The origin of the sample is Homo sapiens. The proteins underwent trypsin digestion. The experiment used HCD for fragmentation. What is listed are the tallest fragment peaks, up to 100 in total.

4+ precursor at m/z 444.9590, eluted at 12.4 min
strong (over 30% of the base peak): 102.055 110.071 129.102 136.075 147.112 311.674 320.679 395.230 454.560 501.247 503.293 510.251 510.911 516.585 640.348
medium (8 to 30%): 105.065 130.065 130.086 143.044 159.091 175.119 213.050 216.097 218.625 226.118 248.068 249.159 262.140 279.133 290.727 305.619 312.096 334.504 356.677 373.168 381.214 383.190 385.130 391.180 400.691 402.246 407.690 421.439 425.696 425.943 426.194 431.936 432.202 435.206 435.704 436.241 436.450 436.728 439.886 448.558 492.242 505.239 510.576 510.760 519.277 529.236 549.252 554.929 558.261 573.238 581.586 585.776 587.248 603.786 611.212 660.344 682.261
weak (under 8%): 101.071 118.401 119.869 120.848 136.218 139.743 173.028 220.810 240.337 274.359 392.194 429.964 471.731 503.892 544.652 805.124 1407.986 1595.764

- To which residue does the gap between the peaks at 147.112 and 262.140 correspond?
  The separation is 115.028, consistent with aspartate (D) at residue mass 115.027.

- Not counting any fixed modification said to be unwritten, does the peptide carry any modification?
  No reportable modification.

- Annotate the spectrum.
  147.112 y1, 262.140 y2, 391.180 y3, 519.277 y4, 381.214 y6++, 510.251 y8++, 454.560 y11+++, 516.585 y12+++, 554.929 y13+++, 129.102 y1-H2O, 130.086 y1-NH3, 373.168 y3-H2O, 436.728 y7-H2O++, 501.247 y8-H2O++, 213.050 b2-NH3, 573.238 int. DWRD, 102.055 imm(E), 159.091 imm(W)

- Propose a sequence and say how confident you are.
  1. NDWRDAEENKKEDK | very strong, 99%

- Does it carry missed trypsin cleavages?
  3 found, after R4, K10 and K11.

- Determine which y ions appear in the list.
  y1, y2, y3, y4, y6, y8, y11, y12 and y13.

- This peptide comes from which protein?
  Caldesmon (CALD1, Q05682), residues 175 to 188.